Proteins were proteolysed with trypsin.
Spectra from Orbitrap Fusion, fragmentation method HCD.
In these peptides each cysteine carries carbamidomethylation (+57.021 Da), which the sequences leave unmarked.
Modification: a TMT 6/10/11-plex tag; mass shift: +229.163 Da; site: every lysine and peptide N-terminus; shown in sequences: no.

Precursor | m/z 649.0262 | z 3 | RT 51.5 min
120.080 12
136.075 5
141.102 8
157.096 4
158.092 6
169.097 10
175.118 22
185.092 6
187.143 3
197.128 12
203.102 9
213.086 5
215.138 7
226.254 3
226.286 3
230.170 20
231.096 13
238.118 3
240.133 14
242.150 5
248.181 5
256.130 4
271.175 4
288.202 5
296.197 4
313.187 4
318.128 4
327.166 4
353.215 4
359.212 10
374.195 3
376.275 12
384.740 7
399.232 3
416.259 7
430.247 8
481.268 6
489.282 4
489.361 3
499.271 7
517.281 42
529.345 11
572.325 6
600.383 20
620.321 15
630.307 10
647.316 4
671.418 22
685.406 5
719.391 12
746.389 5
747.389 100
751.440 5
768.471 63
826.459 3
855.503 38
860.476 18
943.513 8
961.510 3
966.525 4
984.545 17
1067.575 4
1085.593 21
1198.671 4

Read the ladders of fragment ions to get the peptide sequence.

From precursor m/z 649.0262 and charge 3+, the neutral mass comes to 1944.057 Da.

y series (read from the C-terminus; start 19.018, water plus a proton):
y1 175.118: +156.100 = R
y2 288.202: +113.084 = L/I
y3 416.259: +128.057 = Q
y4 529.345: +113.086 = L/I
y5 600.383: +71.038 = A
y6 671.418: +71.035 = A
y7 768.471: +97.053 = P
y8 855.503: +87.032 = S
y9 984.545: +129.042 = E
y10 1085.593: +101.048 = T
y11 1198.671: +113.078 = L/I
From the last y ion up to MH+: 746.39 = an unread stretch

b ions in order from the N-terminus, measured from a proton (1.007):
b1 359.212: +358.205 = E with the terminal +229.16
b2 430.247: +71.035 = A
b3 517.281: +87.034 = S
b5 747.389: +230.108 = tentatively E + T, or M + V, order unknown
b6 860.476: +113.087 = L/I

Reading, N- to C-terminus: EAS{230.108}LTESPAALQLR (unresolved stretches are given as masses). Each L may be isoleucine.

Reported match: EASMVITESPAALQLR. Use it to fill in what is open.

230.108 Da is MV, whose residues add up to 230.109.
The peptide's calculated mass is 1944.055 Da.

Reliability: secure
Assignments: 141.102: internal-PA-28 | 157.096: internal-SP-28 | 158.092: y(1)-17 | 169.097: internal-PA | 175.118: y(1) | 185.092: internal-SP | 187.143: internal-IT-28 | 197.128: internal-IT-18 | 203.102: internal-TE-28 | 213.086: internal-TE-18 | 215.138: internal-IT | 230.170: tag ion | 231.096: internal-TE | 238.118: internal-SPA-18 | 240.133: internal-PAA | 242.150: internal-LQ | 256.130: internal-SPA | 271.175: y(2)-17 | 288.202: y(2) | 313.187: internal-ALQ | 318.128: internal-TES | 327.166: internal-SPAA | 353.215: internal-PAAL | 359.212: b(1) | 384.740: y(7)^2+ | 399.232: y(3)-17 | 416.259: y(3) | 430.247: b(2) | 489.282: a(3) | 499.271: b(3)-18 | 517.281: b(3) | 529.345: y(4) | 600.383: y(5) | 630.307: b(4)-18 | 671.418: y(6) | 719.391: a(5) | 747.389: b(5) | 751.440: y(7)-17 | 768.471: y(7) | 855.503: y(8) | 860.476: b(6) | 943.513: b(7)-18 | 966.525: y(9)-18 | 984.545: y(9) | 1067.575: y(10)-18 | 1085.593: y(10) | 1198.671: y(11)